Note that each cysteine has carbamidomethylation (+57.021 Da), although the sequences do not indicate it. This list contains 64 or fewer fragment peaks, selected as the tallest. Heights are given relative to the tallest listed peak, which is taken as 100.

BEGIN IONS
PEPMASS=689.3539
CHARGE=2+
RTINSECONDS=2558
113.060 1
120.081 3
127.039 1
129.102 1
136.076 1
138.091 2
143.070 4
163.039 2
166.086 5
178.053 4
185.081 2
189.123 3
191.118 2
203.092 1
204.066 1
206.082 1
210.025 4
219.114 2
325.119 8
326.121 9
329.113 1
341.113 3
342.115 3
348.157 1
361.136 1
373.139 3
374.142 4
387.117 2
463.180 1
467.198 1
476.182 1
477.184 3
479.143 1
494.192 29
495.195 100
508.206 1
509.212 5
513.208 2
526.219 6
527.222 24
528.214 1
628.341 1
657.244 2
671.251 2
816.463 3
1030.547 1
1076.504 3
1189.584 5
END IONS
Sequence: FAEDVGSNKGAIIG
Probability correct: 0.90
PTMs: none | Chemical formula: C60H96N16O21 | Calculated mass: 1376.6936 Da | Error: -0.3 ppm | Share of listed intensity explained: 9% | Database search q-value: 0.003 | From protein: Amyloid-beta precursor protein (APP, P05067) | Residues: 691-704 | Protein's organism: Homo sapiens | Measured neutral mass: 1376.693 Da | Order not shown by the fragments: F1-A2, G6-A11, I13-G14
Fragment ions: immonium F 120.081, y(2) 189.123, a(2) 191.118, b(2) 219.114, b(3) 348.157, b(4) 463.180, y(9) 816.463, y(11) 1030.547, b(11) 1076.504, b(12) 1189.584

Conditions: Material from Homo sapiens was analysed. Lysates: urea lysis, methanol/chloroform peptide extraction; supernatants acidified. Reduction/alkylation, Oasis HLB SPE. Nano-LC C18 (Poroshell 50 cm), 95 min gradient, Orbitrap Exploris 480 DDA, stepped HCD. Experimental condition: genotype: CPE knockout. These are peptides measured without any protease digest. Mass spectrometer used: Orbitrap Exploris 480.